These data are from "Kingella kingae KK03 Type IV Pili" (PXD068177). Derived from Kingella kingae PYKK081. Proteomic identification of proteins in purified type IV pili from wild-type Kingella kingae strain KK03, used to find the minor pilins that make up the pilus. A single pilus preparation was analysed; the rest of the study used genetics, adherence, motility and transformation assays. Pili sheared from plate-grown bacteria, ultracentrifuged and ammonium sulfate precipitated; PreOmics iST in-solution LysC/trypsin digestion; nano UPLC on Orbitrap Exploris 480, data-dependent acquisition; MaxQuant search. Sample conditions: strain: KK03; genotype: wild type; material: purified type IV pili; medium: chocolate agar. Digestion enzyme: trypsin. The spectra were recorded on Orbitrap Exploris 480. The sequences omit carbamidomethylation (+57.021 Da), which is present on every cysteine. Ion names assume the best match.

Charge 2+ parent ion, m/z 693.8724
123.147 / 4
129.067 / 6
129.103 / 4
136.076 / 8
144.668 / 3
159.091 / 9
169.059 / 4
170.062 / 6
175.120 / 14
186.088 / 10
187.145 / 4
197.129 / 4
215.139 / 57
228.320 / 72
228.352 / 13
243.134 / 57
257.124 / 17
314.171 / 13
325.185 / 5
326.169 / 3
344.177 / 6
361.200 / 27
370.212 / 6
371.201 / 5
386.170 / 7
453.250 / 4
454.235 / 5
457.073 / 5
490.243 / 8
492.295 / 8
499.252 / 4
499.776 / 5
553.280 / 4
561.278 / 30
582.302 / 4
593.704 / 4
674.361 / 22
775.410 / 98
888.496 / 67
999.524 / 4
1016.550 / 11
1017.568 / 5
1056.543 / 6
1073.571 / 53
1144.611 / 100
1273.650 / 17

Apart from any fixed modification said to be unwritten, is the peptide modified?
The answer is no.

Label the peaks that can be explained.
y1 +R (175.120) | y2 +W (361.200) | y3 +E (490.243) | y4 +A (561.278) | y5 +I (674.361) | y6 +T (775.410) | y7 +L (888.496) | y8 +Q (1016.550) | y9 +G (1073.571) | y10 +A (1144.611) | y11 +E (1273.650) | b2 +IE (243.134) | b3 +A (314.171) | b5 +GQ (499.252) | y2-NH3 (344.177) | y8-NH3 (999.524) | y8-H2O++ (499.776) | y9-NH3 (1056.543) | a2 (215.139) | int(AG) (129.067) | int(GQ) (186.088) | int(AGQ) (257.124) | int(EAGQ) (386.170) | imm W (159.091)

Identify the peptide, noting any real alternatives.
{"IEAGQLTIAEWR": "high, 99%"}

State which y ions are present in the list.
y1, y2, y3, y4, y5, y6, y7, y8, y9, y10 and y11.